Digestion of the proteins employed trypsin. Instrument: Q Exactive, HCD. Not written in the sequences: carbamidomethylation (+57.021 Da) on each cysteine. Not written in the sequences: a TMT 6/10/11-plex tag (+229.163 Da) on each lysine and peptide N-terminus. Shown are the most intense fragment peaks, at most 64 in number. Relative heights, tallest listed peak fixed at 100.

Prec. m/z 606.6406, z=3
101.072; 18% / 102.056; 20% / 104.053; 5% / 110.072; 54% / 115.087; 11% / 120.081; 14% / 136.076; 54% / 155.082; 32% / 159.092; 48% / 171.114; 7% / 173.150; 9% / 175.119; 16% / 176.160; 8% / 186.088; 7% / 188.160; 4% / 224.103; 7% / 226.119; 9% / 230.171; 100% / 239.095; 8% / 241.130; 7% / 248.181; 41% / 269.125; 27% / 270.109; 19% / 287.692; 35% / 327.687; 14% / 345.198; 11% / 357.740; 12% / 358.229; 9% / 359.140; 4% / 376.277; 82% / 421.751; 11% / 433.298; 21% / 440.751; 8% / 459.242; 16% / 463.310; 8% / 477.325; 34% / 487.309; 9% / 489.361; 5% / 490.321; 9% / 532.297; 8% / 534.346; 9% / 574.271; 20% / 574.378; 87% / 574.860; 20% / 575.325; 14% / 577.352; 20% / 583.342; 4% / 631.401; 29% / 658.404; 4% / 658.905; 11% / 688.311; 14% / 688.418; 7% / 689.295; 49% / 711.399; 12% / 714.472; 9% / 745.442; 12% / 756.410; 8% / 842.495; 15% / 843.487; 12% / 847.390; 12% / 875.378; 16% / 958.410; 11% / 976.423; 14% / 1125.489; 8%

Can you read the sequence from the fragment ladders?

For precursor m/z 606.6406 and charge 3+: neutral mass 1816.900 Da.

y ladder as read from the C-terminus, with water plus a proton (19.018) as the base:
y1 376.277: +357.259 = K(+229.16)
y2 477.325: +101.048 = T
y3 574.378: +97.053 = P
y4 688.418: +114.040 = N
y5 745.442: +57.024 = G
y6 842.495: +97.053 = P
Remaining mass between the last y ion and MH+: 975.41 = an unread stretch

Reading from the N-terminal end, the b series starts at a proton (1.007):
b1 345.198: +344.191 = D with the terminal +229.16
b2 459.242: +114.044 = N
b3 574.271: +115.029 = D
b4 689.295: +115.024 = maybe D
b5 875.378: +186.083 = W
b6 976.423: +101.045 = T

That gives DND[gap 115.024]WTPGNPTK; these steps do not settle the rest.

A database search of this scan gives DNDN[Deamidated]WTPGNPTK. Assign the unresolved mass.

The gap of 115.024 is N[Deamidated], calculated 115.027.
Its calculated mass is 1816.900 Da, and the precursor gives 1816.900.

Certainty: high
Fragment ions:
whole tag: 230.171
y3: 574.378
y1: 376.277
b4: 689.295
imm(W): 159.092
y3++: 287.692
y2: 477.325
internal PGN: 269.125
b3: 574.271
b5: 875.378
b2: 459.242
y6: 842.495
b6: 976.423
y5: 745.442
b1: 345.198
b6-H2O: 958.410
y6++: 421.751
y4: 688.418